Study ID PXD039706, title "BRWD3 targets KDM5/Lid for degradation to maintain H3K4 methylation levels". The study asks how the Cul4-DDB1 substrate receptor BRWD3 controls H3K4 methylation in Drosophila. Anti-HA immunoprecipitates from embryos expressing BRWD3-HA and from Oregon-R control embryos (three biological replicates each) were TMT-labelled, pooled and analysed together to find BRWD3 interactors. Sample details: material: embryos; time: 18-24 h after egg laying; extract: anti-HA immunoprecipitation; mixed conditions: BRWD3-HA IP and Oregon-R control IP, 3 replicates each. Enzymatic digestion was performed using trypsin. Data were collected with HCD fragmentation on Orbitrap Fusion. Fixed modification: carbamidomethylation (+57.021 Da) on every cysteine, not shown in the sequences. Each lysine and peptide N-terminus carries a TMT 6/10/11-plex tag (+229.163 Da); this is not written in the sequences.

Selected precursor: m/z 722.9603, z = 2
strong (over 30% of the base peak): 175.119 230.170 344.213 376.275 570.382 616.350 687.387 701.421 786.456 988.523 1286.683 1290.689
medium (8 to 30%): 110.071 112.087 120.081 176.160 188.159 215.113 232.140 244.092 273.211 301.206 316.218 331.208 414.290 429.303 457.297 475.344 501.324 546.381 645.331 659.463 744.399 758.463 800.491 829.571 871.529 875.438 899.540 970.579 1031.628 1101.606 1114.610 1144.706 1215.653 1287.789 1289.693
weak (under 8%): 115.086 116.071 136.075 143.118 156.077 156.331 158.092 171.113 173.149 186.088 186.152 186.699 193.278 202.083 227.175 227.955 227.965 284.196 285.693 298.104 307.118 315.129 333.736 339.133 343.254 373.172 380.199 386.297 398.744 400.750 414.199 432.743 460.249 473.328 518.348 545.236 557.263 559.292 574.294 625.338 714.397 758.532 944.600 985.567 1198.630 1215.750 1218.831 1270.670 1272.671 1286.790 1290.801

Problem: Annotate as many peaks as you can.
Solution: 230.17 intact tag | 616.35 b4 | 687.39 b5 | 376.28 y1 | 786.46 b6 | 301.21 b1 | 273.21 a1 | 546.38 y3 | 970.58 b8 | 659.46 y4 | 899.54 b7 | 414.29 b2 | 475.34 y2 | 1031.63 y8 | 829.57 y6 | 758.46 a6 | 501.32 b3 | 1144.71 y9 | 758.53 y5 | 386.30 a2 | 944.60 y7 | 284.20 internal AVL | 373.17 internal SDAV | 473.33 a3

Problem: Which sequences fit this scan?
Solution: {"ALSDAVLAVK": "99%"}

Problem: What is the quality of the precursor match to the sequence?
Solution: The theoretical m/z is 722.9606, which gives an error of -0.4 ppm.

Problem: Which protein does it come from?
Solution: alpha-glucosidase (Mal-A5, Q5U124), residues 517 to 526.